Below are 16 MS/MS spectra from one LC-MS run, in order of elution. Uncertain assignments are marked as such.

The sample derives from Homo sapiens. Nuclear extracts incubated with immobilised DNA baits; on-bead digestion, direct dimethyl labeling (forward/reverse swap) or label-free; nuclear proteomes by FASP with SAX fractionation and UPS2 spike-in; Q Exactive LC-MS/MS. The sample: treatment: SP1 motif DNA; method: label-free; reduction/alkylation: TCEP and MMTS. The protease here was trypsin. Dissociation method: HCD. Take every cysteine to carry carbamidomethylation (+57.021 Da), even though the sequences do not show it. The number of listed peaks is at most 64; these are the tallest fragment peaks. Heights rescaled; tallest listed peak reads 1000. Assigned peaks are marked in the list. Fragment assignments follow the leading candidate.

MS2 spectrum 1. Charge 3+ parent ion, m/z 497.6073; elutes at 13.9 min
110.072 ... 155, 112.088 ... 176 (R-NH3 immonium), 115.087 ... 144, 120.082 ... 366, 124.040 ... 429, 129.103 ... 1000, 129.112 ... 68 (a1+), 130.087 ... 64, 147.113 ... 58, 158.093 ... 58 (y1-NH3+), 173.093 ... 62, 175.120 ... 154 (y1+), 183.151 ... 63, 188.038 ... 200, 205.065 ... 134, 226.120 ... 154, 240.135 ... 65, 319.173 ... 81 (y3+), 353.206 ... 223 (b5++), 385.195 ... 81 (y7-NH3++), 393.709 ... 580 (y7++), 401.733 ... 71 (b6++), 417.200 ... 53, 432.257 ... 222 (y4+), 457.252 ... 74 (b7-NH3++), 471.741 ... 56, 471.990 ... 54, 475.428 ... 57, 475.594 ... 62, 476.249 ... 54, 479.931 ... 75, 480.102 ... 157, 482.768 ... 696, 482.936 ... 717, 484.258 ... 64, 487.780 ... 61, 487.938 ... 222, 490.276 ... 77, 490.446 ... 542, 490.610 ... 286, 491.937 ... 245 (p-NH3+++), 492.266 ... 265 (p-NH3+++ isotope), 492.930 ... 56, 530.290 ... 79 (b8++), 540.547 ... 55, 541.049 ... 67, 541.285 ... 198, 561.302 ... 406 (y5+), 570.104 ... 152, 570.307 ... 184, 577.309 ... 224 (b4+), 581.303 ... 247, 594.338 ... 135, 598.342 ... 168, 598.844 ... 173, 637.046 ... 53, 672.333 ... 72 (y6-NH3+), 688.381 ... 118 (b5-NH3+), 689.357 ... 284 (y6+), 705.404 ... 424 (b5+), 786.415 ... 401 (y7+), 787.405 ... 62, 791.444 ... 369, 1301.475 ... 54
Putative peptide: RKYEKPQELSGR
How sure: high
Calculated monoisotopic mass: 1489.8001 Da; Explained intensity: 35%; Bond coverage: 7 of 11; Observed mass: 1489.800 Da

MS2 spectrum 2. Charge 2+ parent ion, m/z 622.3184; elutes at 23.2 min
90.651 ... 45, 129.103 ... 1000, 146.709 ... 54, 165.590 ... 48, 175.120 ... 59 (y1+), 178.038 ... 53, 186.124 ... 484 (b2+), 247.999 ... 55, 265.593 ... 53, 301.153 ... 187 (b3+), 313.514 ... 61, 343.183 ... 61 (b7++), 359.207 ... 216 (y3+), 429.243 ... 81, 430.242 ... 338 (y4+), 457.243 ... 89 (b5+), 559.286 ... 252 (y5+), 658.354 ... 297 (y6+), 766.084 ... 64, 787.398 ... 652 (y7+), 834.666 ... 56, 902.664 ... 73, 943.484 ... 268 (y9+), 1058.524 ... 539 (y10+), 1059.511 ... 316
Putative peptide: GKDGVEVEAPSR
How sure: high
Calculated monoisotopic mass: 1242.6204 Da; Explained intensity: 64%; Bond coverage: 8 of 11; Observed mass: 1242.622 Da

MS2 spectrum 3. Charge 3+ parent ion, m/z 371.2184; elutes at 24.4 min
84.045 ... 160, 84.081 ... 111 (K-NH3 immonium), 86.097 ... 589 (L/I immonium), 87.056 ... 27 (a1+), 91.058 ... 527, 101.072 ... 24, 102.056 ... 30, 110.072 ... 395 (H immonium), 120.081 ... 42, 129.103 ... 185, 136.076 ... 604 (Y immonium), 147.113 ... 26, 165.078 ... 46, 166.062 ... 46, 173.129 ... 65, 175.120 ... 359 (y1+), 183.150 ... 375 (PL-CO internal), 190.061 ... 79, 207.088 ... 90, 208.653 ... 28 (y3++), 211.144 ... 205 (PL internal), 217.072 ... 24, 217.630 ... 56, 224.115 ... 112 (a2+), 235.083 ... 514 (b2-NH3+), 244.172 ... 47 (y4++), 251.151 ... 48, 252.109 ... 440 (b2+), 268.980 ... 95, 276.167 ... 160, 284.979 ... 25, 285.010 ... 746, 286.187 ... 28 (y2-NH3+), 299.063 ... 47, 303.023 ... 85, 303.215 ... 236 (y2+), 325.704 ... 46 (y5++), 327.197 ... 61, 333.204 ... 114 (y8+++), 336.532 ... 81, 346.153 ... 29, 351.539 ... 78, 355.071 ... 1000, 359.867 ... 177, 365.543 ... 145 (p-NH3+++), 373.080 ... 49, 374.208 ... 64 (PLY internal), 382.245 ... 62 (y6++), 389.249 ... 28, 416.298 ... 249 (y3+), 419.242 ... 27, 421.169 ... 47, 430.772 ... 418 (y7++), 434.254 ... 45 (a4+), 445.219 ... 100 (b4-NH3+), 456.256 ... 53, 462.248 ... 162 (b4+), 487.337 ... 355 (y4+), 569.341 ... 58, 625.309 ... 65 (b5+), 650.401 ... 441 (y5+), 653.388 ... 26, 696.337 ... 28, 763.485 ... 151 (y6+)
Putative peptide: NHPLYALKR
How sure: high
Calculated monoisotopic mass: 1110.6298 Da; Explained intensity: 60%; Bond coverage: 8 of 8; Observed mass: 1110.633 Da

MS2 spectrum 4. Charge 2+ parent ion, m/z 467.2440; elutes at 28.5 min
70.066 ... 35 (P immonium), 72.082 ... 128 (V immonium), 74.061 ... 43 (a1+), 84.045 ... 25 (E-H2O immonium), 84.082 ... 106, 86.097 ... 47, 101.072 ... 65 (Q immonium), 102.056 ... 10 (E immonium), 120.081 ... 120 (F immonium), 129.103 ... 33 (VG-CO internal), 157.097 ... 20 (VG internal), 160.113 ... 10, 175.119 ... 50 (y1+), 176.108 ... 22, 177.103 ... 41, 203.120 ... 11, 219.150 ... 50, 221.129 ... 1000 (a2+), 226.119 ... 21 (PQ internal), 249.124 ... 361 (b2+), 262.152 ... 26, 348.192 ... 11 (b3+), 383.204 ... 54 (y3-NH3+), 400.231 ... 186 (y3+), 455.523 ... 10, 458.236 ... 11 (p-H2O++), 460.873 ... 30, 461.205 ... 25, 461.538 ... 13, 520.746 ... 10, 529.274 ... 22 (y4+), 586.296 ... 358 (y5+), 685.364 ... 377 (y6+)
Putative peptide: TFVGEPQR
How sure: high
Calculated monoisotopic mass: 932.4716 Da; Explained intensity: 88%; Bond coverage: 5 of 7; Observed mass: 932.473 Da

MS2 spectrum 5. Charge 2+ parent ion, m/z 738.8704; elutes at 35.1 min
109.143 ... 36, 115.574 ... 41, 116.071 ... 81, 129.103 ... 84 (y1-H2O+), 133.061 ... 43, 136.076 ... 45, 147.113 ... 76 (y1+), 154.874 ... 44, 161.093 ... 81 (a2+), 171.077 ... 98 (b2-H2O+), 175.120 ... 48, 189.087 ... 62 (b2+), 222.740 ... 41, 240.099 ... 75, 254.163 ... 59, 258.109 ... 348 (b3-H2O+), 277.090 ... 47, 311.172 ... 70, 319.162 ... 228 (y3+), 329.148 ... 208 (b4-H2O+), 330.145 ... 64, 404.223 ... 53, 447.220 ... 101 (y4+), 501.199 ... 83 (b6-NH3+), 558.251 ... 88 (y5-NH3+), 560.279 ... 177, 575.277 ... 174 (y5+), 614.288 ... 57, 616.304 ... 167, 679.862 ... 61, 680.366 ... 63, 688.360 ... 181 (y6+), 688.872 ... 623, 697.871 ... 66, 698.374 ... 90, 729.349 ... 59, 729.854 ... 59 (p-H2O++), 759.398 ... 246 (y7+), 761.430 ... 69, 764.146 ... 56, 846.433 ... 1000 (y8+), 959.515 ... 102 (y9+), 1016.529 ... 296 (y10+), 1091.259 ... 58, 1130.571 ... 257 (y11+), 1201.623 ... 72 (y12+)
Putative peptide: STSANGISAIQQGDK
How sure: high
Calculated monoisotopic mass: 1475.7216 Da; Explained intensity: 63%; Bond coverage: 12 of 14; Observed mass: 1475.726 Da

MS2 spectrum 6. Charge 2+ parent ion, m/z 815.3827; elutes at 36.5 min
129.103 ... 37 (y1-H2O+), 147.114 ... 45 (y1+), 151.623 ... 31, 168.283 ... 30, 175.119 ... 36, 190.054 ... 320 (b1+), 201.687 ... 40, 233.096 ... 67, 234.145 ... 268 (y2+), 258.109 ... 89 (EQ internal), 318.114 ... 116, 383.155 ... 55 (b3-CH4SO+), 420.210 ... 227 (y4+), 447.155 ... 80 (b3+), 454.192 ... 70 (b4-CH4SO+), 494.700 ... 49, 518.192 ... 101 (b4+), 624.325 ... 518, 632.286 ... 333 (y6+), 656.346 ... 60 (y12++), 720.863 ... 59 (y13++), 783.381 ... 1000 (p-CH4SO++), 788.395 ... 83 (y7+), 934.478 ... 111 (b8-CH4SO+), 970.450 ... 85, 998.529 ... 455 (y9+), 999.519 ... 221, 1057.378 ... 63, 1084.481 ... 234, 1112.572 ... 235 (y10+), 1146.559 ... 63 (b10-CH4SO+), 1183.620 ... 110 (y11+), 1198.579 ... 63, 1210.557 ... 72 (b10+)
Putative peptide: [+42.0106]-M[+15.9949]EQANPLRPDGESK
How sure: high
Calculated monoisotopic mass: 1628.7464 Da; Explained intensity: 71%; Bond coverage: 10 of 13; Observed mass: 1628.751 Da

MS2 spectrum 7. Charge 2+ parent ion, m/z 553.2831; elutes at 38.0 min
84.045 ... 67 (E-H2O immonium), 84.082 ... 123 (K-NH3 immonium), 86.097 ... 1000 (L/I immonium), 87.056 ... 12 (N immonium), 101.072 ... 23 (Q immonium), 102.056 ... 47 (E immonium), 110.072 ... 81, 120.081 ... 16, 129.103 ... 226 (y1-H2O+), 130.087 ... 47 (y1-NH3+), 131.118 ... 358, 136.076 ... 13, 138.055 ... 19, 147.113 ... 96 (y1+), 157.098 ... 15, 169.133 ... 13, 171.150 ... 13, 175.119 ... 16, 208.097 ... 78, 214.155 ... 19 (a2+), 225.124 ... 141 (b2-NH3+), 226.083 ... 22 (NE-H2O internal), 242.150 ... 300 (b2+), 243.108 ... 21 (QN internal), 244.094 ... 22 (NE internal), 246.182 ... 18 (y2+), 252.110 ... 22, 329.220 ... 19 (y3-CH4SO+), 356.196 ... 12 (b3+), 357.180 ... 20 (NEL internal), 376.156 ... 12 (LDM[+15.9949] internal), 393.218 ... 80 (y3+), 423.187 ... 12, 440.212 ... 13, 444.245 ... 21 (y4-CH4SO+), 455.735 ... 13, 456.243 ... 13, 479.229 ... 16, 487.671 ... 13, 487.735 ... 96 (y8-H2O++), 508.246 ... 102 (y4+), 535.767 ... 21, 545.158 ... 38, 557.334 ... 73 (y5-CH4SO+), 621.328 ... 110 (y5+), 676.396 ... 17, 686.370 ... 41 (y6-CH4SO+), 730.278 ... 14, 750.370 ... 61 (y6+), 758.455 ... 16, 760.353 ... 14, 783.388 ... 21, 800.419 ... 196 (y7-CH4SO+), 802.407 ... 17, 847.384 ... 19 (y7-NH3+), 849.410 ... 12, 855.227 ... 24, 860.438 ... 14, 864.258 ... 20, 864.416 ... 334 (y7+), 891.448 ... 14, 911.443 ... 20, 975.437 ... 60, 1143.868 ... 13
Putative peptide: LQNELDM[+15.9949]VK
How sure: high
Calculated monoisotopic mass: 1104.5485 Da; Explained intensity: 76%; Bond coverage: 7 of 8; Observed mass: 1104.552 Da

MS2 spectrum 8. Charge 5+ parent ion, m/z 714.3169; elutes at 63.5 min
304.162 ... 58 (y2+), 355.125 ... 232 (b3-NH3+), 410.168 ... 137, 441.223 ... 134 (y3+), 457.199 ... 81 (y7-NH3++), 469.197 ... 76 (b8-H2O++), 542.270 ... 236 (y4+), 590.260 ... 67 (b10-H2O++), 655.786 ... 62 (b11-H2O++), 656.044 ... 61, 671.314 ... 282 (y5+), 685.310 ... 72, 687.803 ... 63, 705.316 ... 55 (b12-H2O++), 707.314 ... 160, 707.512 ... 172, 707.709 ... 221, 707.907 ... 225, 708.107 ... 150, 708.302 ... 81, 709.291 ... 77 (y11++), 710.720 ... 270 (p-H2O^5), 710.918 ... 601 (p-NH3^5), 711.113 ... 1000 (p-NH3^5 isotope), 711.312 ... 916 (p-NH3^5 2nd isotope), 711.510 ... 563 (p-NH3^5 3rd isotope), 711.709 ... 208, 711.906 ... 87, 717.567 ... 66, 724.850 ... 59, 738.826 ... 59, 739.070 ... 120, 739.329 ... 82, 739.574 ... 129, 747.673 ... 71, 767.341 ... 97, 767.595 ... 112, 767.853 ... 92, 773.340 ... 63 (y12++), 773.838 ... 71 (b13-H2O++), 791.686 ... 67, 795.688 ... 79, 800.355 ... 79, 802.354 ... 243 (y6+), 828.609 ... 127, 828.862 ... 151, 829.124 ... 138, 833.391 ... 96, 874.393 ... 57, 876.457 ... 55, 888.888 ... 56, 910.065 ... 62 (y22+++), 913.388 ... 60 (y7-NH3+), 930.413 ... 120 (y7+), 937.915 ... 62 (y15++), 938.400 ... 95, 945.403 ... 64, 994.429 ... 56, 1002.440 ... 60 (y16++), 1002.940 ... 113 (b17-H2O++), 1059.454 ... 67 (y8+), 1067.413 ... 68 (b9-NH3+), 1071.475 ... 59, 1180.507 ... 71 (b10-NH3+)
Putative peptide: QQDMISHDELMVHEETVKNDEEQMETHER
How sure: fairly high
Calculated monoisotopic mass: 3566.5348 Da; Explained intensity: 61%; Bond coverage: 12 of 28; Observed mass: 3566.548 Da

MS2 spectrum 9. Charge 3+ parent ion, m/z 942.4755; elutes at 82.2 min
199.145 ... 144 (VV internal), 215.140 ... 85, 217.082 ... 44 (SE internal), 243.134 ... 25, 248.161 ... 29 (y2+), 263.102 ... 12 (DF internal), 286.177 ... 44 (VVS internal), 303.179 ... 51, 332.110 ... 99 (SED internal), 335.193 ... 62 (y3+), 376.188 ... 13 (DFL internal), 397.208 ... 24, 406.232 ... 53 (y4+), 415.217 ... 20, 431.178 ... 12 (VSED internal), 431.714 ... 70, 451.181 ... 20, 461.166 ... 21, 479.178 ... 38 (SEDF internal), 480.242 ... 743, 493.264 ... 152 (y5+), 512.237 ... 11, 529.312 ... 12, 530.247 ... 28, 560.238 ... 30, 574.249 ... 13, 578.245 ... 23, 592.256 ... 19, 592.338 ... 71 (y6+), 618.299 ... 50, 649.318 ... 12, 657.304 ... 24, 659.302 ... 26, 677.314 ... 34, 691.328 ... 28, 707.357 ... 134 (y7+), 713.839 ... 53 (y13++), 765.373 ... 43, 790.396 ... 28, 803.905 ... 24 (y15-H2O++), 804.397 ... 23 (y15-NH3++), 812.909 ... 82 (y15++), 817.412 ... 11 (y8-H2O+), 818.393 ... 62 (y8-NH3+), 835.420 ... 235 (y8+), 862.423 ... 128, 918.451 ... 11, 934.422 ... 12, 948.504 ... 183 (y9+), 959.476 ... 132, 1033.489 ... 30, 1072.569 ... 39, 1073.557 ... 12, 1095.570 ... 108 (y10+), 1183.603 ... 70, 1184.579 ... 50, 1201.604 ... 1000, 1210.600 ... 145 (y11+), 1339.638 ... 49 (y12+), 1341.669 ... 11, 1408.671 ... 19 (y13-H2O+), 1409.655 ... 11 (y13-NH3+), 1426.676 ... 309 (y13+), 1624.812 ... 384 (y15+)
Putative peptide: MEEVKEANIRVVSEDFLQDVSASTK via the M+1 peak
How sure: fairly high
Calculated monoisotopic mass: 2823.3960 Da; Explained intensity: 47%; Bond coverage: 13 of 24; Observed mass: 2824.405 Da (M+1 peak)

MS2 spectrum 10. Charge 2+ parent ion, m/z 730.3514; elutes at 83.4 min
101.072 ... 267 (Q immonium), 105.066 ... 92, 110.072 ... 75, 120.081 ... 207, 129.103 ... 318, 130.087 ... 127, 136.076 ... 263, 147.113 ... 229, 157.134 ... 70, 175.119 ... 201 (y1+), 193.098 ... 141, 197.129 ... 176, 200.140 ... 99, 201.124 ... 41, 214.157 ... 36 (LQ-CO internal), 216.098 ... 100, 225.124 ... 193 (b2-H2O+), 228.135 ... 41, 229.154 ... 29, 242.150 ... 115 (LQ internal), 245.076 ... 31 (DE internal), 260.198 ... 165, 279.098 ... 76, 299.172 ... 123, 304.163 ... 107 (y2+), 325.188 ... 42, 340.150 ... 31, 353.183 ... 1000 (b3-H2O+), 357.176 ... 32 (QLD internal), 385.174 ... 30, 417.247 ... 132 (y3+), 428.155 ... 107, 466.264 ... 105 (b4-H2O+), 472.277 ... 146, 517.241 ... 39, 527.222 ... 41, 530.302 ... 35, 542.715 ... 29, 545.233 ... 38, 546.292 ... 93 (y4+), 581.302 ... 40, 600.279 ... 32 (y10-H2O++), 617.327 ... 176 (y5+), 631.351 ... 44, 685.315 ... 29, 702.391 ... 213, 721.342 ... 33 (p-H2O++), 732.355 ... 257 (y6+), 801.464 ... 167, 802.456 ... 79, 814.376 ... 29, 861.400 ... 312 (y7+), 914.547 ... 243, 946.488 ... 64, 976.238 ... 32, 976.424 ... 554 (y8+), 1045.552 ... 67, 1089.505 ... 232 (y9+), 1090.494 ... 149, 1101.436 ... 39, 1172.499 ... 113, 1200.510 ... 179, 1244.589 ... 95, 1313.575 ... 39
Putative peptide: Q[+0.9840]LQLDEDAELER
How sure: medium
Other candidates: QLQ[+0.9840]LDEDAELER (very low)
Same sequence; the site is what is uncertain.
Observed mass: 1458.688 Da

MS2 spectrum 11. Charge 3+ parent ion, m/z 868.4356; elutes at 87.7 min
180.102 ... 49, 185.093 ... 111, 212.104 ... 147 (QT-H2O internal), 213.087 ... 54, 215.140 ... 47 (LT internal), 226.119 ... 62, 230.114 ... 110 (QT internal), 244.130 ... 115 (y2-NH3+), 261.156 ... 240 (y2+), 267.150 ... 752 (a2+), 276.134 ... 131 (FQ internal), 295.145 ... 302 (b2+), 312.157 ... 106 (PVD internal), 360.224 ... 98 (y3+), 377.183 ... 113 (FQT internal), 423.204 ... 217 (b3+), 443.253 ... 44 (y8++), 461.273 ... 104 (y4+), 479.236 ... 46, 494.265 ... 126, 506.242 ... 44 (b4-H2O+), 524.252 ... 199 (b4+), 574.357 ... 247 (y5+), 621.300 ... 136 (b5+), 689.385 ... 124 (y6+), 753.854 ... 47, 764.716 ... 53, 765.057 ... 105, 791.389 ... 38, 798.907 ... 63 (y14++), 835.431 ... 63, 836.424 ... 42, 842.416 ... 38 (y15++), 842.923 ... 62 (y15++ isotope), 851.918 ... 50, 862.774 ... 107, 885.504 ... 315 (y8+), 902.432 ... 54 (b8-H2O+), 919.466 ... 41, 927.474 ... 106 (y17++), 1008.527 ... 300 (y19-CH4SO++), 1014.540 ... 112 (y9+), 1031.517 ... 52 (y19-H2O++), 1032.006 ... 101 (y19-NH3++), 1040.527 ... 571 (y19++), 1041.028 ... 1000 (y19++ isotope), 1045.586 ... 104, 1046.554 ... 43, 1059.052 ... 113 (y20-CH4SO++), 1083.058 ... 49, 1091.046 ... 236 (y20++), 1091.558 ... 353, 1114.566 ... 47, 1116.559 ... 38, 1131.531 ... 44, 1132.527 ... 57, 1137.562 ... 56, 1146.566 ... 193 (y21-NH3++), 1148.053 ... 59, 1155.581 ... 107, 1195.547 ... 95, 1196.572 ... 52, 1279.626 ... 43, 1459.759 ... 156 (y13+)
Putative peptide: FFQTPEGLSHGIQM[+15.9949]EPVDLTVNK
How sure: high
Calculated monoisotopic mass: 2602.2737 Da; Explained intensity: 76%; Bond coverage: 15 of 22; Observed mass: 2602.285 Da

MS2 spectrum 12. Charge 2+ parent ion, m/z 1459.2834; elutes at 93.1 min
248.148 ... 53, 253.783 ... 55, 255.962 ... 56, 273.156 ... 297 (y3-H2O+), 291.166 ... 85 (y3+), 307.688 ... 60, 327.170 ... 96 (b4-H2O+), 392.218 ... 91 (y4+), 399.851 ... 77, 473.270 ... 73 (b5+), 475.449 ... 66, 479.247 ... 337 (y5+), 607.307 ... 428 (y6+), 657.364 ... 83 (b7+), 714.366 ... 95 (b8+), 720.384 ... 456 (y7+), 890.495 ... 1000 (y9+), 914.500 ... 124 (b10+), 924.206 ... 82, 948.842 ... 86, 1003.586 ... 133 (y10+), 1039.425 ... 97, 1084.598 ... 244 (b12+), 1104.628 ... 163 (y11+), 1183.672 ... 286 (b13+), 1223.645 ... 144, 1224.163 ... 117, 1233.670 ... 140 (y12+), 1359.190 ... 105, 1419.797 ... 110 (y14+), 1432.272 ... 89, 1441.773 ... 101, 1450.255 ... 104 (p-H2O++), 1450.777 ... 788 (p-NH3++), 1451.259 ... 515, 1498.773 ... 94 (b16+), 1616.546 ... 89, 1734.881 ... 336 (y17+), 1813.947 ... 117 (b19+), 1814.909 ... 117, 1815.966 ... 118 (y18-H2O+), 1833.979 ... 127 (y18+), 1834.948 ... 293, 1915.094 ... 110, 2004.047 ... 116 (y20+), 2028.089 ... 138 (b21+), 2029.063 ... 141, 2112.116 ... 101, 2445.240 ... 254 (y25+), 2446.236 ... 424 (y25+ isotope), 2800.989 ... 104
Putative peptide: SLSGKPSGSLGIVSNNSVETIGLLQSTSGK
How sure: high
Calculated monoisotopic mass: 2916.5404 Da; Explained intensity: 72%; Bond coverage: 16 of 29; Observed mass: 2916.552 Da

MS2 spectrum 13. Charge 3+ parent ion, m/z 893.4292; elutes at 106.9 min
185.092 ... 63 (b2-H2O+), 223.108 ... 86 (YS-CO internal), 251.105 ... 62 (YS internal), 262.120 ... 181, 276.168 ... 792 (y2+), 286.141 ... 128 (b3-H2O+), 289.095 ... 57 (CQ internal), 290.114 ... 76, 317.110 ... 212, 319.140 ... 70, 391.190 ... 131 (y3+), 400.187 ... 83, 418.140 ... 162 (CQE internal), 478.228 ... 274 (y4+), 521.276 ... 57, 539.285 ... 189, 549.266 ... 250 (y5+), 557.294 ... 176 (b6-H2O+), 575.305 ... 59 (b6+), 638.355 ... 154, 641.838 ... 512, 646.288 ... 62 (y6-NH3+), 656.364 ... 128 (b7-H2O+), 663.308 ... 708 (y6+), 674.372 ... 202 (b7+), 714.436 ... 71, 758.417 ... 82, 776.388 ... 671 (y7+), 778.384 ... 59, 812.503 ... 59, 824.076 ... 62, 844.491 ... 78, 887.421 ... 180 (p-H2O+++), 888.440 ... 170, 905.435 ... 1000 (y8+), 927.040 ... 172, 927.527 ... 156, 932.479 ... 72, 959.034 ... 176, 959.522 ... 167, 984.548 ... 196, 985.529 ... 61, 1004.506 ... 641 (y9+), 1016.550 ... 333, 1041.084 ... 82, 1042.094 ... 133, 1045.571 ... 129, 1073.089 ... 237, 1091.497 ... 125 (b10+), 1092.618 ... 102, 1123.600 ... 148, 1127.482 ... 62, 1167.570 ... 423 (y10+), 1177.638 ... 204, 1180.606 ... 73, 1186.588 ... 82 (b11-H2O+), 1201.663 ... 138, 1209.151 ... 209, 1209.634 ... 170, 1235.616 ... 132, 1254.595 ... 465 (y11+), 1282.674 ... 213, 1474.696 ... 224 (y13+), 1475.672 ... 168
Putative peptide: TTTASLVCQELGYSYVELNASDTR
How sure: high
Calculated monoisotopic mass: 2677.2541 Da; Explained intensity: 56%; Bond coverage: 14 of 23; Observed mass: 2677.266 Da

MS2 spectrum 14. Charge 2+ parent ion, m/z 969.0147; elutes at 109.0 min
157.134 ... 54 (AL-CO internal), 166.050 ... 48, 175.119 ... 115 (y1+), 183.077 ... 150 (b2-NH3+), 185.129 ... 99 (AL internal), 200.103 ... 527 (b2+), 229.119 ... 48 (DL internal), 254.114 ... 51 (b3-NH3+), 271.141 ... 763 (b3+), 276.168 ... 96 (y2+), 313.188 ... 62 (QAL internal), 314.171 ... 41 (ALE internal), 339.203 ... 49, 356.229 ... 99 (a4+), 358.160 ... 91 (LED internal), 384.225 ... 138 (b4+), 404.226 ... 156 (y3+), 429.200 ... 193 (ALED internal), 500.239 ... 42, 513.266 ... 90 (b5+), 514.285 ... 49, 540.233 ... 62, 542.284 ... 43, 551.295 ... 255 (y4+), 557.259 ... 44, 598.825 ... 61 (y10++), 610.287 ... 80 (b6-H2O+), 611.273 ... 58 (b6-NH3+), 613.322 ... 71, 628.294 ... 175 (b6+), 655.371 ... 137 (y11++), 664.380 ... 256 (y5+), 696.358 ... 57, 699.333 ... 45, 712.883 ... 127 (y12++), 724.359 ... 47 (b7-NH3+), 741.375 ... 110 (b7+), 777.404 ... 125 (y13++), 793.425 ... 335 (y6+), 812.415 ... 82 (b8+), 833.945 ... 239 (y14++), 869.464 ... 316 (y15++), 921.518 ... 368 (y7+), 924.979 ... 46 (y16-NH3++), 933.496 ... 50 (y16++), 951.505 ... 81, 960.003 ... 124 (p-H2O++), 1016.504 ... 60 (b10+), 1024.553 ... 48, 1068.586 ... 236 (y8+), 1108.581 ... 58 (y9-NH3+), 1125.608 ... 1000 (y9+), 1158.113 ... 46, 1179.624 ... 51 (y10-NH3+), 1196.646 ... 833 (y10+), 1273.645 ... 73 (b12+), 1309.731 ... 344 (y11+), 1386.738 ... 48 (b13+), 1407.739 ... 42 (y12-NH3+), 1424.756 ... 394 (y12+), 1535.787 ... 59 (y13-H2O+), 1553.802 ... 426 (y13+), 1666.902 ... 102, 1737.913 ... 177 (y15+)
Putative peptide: AQALEDLAGFKELFQTR
How sure: high
Calculated monoisotopic mass: 1936.0054 Da; Explained intensity: 92%; Bond coverage: 16 of 16; Observed mass: 1936.015 Da

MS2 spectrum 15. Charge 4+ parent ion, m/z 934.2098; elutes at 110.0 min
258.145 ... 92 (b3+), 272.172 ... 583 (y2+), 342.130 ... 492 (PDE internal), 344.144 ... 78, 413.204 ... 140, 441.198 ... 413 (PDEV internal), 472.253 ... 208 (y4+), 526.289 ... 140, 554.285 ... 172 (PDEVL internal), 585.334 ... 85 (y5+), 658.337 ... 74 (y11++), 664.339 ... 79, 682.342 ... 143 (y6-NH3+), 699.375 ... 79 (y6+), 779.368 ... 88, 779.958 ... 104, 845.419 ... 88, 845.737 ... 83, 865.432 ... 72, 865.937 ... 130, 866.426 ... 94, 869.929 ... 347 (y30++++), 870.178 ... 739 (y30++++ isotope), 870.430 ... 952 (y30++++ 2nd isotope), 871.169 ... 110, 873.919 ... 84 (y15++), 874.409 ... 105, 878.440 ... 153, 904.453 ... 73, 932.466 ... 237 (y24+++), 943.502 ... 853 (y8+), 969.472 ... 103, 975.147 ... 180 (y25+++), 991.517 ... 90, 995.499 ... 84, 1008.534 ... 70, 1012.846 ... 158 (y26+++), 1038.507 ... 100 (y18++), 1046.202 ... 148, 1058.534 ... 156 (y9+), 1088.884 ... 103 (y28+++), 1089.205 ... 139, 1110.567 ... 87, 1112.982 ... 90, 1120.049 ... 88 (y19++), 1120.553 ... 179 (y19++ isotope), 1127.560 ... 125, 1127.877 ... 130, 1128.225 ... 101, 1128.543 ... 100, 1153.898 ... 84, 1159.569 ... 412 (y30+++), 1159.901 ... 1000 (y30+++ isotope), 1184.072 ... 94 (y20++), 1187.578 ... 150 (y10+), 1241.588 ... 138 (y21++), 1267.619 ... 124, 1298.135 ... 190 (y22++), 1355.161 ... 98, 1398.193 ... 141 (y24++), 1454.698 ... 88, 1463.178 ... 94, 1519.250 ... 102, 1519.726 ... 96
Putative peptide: SGIPDEVLQSILDQYSNKSESQKEDPFNIAEPR
How sure: high
Calculated monoisotopic mass: 3732.8119 Da; Explained intensity: 71%; Bond coverage: 19 of 32; Observed mass: 3732.810 Da

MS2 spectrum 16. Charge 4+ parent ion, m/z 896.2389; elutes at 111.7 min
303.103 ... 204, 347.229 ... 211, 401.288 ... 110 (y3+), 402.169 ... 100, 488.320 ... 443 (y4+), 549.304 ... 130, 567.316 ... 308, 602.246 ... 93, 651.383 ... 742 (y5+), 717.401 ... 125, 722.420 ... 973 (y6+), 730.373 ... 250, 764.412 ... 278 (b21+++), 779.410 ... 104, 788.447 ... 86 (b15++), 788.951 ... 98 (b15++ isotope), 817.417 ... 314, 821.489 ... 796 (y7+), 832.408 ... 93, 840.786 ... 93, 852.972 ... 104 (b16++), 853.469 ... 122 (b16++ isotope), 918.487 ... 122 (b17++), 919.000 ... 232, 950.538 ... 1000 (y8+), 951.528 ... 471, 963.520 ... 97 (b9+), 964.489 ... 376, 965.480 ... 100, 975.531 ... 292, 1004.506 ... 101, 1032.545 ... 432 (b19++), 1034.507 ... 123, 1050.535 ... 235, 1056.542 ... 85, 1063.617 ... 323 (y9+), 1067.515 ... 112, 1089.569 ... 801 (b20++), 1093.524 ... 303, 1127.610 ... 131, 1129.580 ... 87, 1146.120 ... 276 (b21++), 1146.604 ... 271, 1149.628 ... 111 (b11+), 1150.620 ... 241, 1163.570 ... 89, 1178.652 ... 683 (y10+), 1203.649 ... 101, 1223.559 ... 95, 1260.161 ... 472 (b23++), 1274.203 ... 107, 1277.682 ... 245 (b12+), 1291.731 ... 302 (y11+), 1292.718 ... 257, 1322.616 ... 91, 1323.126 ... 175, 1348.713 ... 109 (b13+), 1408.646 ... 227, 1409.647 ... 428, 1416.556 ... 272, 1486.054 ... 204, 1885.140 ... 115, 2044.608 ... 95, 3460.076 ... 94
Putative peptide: KPPLLNNADSVQAKVEMLDNLLDIEVAYSLLR
How sure: high
Calculated monoisotopic mass: 3580.9175 Da; Explained intensity: 54%; Bond coverage: 18 of 31; Observed mass: 3580.926 Da